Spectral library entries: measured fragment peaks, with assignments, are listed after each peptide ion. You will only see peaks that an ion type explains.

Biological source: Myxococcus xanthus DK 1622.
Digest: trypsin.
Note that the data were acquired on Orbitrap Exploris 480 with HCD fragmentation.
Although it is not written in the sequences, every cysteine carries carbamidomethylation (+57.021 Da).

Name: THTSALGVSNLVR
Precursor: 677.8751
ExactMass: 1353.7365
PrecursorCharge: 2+
mz_values: [340.16, 358.17, 480.22, 498.23, 588.34, 593.30, 611.31, 618.35, 627.35, 668.34, 668.87, 687.41, 744.44, 857.52, 928.56, 1015.59, 1098.62, 1116.64]
intensity_values: [26, 5, 11, 12, 11, 6, 12, 14, 15, 6, 70, 6, 39, 21, 15, 50, 19, 100]
assignment: ["b3", "int. GVSN", "b5-H2O", "b5", "y5", "b6-H2O", "b6", "y12-H2O^2+", "y12^2+", "b7", "p-H2O^2+", "y6", "y7", "y8", "y9", "y10", "y11-H2O", "y11"]
Estimated confidence: firm

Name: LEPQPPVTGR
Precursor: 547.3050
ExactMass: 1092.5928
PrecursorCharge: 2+
mz_values: [265.16, 313.69, 368.71, 417.73, 426.24, 529.31, 609.34, 626.36, 737.39, 754.42, 851.47]
intensity_values: [2, 37, 3, 6, 32, 10, 2, 100, 2, 3, 26]
assignment: ["y5^2+", "y6^2+", "y7-H2O^2+", "y8-NH3^2+", "y8^2+", "y5", "y6-NH3", "y6", "y7-NH3", "y7", "y8"]
Estimated confidence: firm

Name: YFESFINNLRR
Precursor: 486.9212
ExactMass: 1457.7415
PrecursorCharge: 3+
mz_values: [277.12, 283.14, 311.14, 336.70, 346.14, 364.15, 393.24, 458.26, 466.77, 501.78, 510.29, 541.32, 565.81, 574.81, 639.34, 639.83, 648.35, 655.37, 672.39, 768.45, 915.51, 1002.55]
intensity_values: [3, 42, 7, 2, 3, 3, 5, 1, 7, 1, 40, 1, 14, 100, 3, 3, 59, 8, 2, 4, 1, 2]
assignment: ["int. FE", "a2", "b2", "y5^2+", "int. FES-H2O", "int. FES", "y6^2+", "y7-NH3^2+", "y7^2+", "y8-NH3^2+", "y8^2+", "y4-NH3", "y9-H2O^2+", "y9^2+", "y10-H2O^2+", "y10-NH3^2+", "y10^2+", "y5-NH3", "y5", "y6-NH3", "y7-NH3", "y8-NH3"]
Estimated confidence: firm

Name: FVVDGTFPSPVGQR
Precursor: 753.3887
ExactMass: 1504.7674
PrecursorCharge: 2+
mz_values: [256.09, 272.12, 274.10, 303.17, 346.21, 360.20, 370.71, 373.17, 421.17, 444.24, 461.24, 539.29, 556.32, 591.31, 601.30, 619.31, 643.36, 723.38, 740.41, 748.37, 766.38, 887.47, 988.52, 1045.54, 1142.55, 1160.57, 1161.58, 1241.63, 1242.62, 1259.64]
intensity_values: [3, 2, 2, 2, 5, 7, 4, 2, 2, 3, 5, 2, 10, 2, 6, 3, 5, 2, 100, 4, 2, 30, 11, 22, 4, 31, 34, 4, 3, 24]
assignment: ["int. DGT-H2O", "int. VDG", "int. DGT", "y2", "b3", "y3", "y7^2+", "int. VDGT", "int. DGTF", "y8^2+", "b4", "y5-NH3", "y5", "a6", "b6-H2O", "b6", "y6", "y7-NH3", "y7", "b7-H2O", "b7", "y8", "y9", "y10", "y11-H2O", "y11", "y11 isotope", "y12-H2O", "y12-NH3", "y12"]
Estimated confidence: firm